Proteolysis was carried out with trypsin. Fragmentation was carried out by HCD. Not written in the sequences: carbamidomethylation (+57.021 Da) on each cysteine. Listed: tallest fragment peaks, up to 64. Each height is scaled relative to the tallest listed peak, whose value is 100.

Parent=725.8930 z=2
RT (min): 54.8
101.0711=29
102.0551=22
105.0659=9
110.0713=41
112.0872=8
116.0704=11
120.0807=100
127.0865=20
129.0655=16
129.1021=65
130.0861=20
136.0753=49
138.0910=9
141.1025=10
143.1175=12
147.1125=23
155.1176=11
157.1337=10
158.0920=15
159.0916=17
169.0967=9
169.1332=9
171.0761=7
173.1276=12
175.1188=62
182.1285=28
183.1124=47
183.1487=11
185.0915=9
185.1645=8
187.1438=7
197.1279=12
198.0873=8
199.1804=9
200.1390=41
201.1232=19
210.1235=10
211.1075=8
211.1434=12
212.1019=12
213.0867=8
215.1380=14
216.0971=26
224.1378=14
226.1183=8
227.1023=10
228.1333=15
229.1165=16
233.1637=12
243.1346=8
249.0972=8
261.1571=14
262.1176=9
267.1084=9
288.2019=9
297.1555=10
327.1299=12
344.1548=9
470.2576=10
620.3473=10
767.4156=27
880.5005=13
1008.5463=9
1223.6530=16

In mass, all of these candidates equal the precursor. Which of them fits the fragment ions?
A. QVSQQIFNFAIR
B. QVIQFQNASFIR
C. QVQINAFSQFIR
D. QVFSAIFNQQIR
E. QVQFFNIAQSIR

A
In terms of matched b and y ions, the counts are 8 for A, 4 for B, 4 for C, 4 for D and 4 for E.

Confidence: 99%
Peaks accounted for: y1+ = 175.1188, y2+ = 288.2019, y5+ = 620.3473, y6+ = 767.4156, y7+ = 880.5005, y8+ = 1008.5463, y10+ = 1223.6530, b2+ = 228.1333, y1-NH3+ = 158.0920, b2-H2O+ = 210.1235, b2-NH3+ = 211.1075, b3-H2O+ = 297.1555, a1+ = 101.0711, a2+ = 200.1390, int(SQQ) = 344.1548, imm(R-NH3) = 112.0872, imm(F) = 120.0807